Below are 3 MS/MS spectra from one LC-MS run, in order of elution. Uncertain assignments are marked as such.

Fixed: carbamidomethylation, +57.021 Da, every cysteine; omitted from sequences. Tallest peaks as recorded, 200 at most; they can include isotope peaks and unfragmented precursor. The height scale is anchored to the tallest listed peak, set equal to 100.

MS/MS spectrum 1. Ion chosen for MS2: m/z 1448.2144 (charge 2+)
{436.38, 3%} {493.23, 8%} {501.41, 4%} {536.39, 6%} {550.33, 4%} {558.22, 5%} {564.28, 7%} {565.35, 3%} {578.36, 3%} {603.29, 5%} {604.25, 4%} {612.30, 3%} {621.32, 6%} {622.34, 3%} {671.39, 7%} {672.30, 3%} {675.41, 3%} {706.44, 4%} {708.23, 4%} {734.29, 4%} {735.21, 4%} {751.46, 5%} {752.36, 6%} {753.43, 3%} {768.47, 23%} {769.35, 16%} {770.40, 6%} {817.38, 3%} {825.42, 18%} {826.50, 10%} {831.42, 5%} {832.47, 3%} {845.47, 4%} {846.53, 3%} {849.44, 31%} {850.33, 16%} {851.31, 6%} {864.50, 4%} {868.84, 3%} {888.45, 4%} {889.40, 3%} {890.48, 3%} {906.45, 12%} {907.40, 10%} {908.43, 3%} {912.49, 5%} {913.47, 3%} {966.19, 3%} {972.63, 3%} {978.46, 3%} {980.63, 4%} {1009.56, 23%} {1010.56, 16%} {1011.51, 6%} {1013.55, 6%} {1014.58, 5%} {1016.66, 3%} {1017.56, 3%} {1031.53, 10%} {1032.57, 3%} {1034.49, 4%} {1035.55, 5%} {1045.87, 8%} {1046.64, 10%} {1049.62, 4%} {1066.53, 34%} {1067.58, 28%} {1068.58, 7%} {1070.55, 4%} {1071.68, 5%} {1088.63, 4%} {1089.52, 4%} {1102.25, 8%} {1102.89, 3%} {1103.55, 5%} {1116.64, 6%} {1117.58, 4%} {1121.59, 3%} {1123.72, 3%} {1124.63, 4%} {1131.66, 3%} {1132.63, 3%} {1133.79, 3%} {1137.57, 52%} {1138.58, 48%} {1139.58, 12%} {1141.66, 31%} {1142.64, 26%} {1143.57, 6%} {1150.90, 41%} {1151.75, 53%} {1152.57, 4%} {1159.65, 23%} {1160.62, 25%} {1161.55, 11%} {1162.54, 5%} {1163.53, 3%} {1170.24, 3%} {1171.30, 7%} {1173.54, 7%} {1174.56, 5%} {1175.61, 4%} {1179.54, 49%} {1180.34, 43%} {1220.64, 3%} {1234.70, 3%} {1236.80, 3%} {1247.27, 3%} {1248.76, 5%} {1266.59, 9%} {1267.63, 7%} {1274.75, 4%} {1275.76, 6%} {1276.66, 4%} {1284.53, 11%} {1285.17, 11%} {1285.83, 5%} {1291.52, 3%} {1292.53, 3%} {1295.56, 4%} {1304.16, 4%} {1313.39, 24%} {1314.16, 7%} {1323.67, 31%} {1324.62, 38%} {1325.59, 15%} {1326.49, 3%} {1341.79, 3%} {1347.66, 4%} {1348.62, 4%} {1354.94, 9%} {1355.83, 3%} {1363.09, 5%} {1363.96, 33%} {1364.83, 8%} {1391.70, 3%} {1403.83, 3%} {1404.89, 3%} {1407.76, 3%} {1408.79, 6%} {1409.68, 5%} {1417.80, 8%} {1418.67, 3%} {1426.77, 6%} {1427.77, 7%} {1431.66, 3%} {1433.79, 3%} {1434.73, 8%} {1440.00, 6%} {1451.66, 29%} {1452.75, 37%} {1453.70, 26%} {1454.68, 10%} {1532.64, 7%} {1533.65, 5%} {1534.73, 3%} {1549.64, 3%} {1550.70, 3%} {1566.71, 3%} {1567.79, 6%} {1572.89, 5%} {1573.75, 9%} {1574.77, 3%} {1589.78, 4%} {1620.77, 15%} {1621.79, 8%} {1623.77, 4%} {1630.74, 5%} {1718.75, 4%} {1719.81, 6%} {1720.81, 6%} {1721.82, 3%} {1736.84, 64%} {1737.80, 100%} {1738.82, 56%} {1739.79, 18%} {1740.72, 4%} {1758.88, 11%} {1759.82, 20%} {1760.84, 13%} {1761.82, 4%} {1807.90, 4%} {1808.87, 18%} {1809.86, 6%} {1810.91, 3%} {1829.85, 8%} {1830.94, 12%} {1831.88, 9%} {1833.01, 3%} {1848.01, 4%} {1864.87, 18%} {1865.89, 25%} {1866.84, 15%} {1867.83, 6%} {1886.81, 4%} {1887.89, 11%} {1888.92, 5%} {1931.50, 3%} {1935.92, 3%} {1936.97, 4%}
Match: GLTGPIGPP[+15.9949]GPAGAP[+15.9949]GDKGEAGPSGPP[+15.9949]GPTGAR
Estimated probability: 0.65
Peak identities:
b7-18 578.36
y7 671.39
y7 M+1 672.30
b8-18 675.41
y8 768.47
y9 825.42
y9 M+1 826.50
b10-18 845.47
y10 912.49
y10 M+1 913.47
y11 1009.56
y11 M+1 1010.56
b12-18 1013.55
b12-18 M+1 1014.58
b12 1031.53
b12 M+1 1032.57
y12 1066.53
y12 M+1 1067.58
b13-18 1070.55
b13 1088.63
y25(2+) 1102.25
a14 1131.66
y13 1137.57
b14-18 1141.66
b14-18 M+1 1142.64
y26(2+) 1150.90
b14 1159.65
y27(2+) 1179.54
y14 1266.59
y14 M+1 1267.63
y15 1323.67
b17-18 1426.77
y16-17 1434.73
y16 1451.66
y17 1566.71
b18 1572.89
y18 1623.77
y19-17 1719.81
y19-17 M+1 1720.81
y19 1736.84
b20 1758.88
y20 1807.90
b21 1829.85
y21 1864.87
y21 M+1 1865.89
y22 1935.92
y22 M+1 1936.97

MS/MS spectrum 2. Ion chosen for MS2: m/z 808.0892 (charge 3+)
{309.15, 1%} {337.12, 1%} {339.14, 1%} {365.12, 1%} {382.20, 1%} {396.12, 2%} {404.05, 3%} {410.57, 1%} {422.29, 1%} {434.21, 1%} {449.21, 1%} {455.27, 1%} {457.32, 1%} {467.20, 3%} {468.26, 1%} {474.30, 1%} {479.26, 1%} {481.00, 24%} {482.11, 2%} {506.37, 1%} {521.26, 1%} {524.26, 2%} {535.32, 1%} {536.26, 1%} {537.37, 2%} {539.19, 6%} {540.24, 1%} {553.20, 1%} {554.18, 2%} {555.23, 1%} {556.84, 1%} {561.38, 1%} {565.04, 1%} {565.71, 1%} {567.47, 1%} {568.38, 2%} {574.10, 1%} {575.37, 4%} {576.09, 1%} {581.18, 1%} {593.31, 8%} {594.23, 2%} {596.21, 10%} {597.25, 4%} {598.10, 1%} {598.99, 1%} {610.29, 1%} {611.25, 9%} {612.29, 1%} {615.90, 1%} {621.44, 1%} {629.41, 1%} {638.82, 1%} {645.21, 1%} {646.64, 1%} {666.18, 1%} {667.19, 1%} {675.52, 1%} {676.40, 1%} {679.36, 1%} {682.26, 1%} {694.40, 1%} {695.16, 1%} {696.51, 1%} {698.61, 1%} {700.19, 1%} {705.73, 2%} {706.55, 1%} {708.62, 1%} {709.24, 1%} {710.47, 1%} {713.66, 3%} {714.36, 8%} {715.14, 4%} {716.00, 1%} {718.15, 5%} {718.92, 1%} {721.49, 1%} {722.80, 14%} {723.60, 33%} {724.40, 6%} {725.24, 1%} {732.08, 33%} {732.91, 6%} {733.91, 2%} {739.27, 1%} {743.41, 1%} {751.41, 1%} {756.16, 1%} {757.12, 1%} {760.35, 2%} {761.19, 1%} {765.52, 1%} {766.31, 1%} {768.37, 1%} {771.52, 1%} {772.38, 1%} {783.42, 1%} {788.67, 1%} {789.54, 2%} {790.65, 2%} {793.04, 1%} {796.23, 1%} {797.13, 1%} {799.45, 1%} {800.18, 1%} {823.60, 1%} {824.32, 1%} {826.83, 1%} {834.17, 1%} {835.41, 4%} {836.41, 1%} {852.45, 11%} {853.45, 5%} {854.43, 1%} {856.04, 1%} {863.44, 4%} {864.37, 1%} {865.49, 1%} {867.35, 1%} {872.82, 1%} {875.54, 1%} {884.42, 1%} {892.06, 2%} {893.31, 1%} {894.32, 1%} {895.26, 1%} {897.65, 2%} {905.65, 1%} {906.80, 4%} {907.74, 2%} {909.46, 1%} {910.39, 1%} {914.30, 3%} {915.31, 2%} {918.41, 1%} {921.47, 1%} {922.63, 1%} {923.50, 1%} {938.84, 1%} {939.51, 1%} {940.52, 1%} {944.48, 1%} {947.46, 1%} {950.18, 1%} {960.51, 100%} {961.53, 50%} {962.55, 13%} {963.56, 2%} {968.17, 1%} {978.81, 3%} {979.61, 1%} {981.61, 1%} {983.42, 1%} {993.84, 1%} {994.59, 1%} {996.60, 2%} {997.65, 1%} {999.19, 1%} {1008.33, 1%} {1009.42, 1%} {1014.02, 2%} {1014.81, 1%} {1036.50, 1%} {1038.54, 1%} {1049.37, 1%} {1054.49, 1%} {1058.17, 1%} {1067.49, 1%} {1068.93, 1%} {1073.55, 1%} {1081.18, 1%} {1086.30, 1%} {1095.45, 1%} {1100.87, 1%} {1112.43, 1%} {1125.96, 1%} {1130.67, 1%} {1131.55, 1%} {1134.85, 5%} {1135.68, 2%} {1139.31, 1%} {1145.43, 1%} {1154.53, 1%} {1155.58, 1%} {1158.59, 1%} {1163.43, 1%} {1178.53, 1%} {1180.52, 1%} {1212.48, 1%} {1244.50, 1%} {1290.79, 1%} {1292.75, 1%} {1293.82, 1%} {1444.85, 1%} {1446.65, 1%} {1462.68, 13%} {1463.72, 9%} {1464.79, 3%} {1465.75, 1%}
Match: GPPGSAGSPGKDGLNGLPGPIGPP[+15.9949]GPR
Estimated probability: 0.65
Peak identities:
b6 467.20
b6 M+1 468.26
y10(2+) 481.00
y5 539.19
y5 M+1 540.24
b8-18 593.31
b8-18 M+1 594.23
y6 596.21
y6 M+1 597.25
b8 611.25
b8 M+1 612.29
b17-18(2+) 722.80
b17(2+) 732.08
y9 863.44
y9 M+1 864.37
y10 960.51
y10 M+1 961.53
y25(2+) 1134.85
b17 1462.68
b17 M+1 1463.72

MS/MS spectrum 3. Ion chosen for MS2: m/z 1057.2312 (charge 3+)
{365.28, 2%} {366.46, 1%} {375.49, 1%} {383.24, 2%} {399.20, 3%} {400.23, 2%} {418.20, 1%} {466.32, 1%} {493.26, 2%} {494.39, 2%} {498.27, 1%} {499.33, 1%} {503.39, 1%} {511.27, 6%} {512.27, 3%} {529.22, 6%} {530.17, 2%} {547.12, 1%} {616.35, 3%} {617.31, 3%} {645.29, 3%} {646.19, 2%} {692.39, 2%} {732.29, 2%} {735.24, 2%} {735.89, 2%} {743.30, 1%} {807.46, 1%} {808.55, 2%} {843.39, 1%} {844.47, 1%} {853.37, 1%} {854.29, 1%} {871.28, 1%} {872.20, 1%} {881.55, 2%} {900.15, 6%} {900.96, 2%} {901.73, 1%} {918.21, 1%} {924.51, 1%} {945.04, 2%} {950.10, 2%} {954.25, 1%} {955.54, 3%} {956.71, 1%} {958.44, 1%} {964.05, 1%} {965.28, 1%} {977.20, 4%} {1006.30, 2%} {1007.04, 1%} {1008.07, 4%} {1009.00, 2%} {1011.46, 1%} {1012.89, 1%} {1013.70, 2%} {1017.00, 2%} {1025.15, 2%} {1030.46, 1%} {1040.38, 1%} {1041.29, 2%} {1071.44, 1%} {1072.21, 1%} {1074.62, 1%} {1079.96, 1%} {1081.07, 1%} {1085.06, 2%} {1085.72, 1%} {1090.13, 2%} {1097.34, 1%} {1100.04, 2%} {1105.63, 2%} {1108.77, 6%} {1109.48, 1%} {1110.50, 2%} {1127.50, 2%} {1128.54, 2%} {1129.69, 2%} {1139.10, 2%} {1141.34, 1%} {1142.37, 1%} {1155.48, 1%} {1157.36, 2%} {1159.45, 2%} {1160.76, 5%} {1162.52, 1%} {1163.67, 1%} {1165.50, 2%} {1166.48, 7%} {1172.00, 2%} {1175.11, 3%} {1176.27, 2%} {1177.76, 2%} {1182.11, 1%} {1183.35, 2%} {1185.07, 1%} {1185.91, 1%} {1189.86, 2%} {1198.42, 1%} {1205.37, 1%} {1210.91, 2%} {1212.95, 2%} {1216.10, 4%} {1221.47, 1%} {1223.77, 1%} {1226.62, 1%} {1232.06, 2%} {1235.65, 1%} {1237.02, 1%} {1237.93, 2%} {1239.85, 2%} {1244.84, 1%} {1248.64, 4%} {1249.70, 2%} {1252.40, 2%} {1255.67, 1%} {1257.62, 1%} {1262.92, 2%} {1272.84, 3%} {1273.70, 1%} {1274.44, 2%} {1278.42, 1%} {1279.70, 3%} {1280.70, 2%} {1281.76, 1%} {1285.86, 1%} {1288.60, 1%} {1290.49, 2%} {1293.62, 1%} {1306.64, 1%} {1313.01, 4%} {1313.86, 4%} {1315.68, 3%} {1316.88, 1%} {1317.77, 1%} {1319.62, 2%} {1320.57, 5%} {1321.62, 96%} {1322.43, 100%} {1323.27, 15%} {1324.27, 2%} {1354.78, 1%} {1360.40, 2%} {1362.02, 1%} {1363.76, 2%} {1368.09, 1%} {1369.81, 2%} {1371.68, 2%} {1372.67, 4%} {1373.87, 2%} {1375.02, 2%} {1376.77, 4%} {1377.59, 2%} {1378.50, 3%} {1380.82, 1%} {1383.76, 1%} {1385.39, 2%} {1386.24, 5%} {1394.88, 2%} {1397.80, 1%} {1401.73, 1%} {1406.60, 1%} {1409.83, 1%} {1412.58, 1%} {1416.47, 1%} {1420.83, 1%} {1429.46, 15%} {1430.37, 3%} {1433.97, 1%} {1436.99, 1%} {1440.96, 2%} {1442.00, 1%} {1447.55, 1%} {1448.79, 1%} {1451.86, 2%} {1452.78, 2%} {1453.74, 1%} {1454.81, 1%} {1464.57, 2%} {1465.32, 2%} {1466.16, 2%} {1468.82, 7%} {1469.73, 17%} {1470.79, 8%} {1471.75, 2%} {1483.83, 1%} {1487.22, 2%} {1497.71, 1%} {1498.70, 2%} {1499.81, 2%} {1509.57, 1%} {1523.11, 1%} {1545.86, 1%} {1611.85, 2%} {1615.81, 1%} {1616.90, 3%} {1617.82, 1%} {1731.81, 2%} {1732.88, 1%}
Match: ELASQPDVDGFLVGGASLK[+6.0201]PEFVDIINAK[+6.0201]Q
Estimated probability: 0.50
Peak identities:
b4-18 383.24
b5-18 511.27
b5 529.22
b5 M+1 530.17
y6 692.39
y17(2+) 900.15
b9 955.54
b9 M+1 956.71
b11 1159.45
y11 1279.70
y11 M+1 1280.70
y25(2+) 1321.62
y26(2+) 1385.39

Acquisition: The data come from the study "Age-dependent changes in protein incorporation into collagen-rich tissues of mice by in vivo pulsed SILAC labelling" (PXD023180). Sample origin: Mus musculus. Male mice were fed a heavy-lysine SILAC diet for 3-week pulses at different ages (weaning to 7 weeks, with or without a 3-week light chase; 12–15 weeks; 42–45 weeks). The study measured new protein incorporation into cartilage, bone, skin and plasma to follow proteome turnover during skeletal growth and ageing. Experimental condition: treatment: pulsed SILAC heavy lysine diet. Peptides were produced with trypsin as the protease. For these spectra the fragmentation method was CID. The fragment scans are low resolution (about ±0.5 m/z).